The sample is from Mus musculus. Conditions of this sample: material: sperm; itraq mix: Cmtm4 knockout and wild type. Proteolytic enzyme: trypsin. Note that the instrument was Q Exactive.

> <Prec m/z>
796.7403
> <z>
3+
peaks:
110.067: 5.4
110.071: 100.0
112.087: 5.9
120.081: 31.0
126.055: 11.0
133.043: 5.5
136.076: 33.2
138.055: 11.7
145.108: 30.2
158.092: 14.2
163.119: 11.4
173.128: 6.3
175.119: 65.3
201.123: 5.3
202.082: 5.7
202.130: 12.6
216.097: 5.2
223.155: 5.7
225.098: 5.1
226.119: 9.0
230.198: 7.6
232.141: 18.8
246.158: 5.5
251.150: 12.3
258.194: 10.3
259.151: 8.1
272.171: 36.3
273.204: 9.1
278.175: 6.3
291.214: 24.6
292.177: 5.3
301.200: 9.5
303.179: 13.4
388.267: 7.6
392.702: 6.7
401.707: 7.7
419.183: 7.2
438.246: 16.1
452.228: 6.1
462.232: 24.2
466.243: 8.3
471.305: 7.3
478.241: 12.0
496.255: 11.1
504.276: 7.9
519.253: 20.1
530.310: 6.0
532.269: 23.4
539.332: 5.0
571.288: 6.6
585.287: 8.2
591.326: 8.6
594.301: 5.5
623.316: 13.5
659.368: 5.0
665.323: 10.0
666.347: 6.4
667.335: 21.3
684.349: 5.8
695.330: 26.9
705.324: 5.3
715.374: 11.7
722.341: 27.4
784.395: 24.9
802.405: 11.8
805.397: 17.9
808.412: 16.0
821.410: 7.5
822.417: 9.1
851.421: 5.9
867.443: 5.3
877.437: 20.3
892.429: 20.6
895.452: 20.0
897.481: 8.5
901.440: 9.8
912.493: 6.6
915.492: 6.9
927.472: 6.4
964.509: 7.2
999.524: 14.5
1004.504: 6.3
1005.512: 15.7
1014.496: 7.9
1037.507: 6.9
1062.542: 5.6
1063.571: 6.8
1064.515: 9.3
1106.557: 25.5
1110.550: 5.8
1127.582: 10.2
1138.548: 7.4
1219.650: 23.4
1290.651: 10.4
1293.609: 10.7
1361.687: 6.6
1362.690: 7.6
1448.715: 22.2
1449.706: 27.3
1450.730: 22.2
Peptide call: [iTRAQ4plex]-LC[Carbamidomethyl]NYLSHHLTISPQSGNFR
Confidence: 99%
Modifications: an iTRAQ 4-plex tag on the N-terminus and carbamidomethylation on C2
Calculated mass: 2387.1926 Da
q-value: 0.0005
Protein: Polyadenylate-binding protein-interacting protein 1 (Paip1, Q8VE62)
Residues the ladder does not order: C2-N3, P13-F18
Matched peaks: imm. H at 110.071, imm. R-NH3 at 112.087, imm. F at 120.081, imm. C(cam) at 133.043, imm. Y at 136.076, cleaved tag at 145.108, y1-NH3 at 158.092, y1 at 175.119, a1 at 230.198, b1 at 258.194, a3 at 504.276, b3 at 532.269, b8++ at 585.287, a4 at 667.335, b4 at 695.330, y7 at 805.397, b5 at 808.412, b6-H2O at 877.437, y8 at 892.429, b6 at 895.452, y9 at 1005.512, b7-H2O at 1014.496, y10 at 1106.557, y11 at 1219.650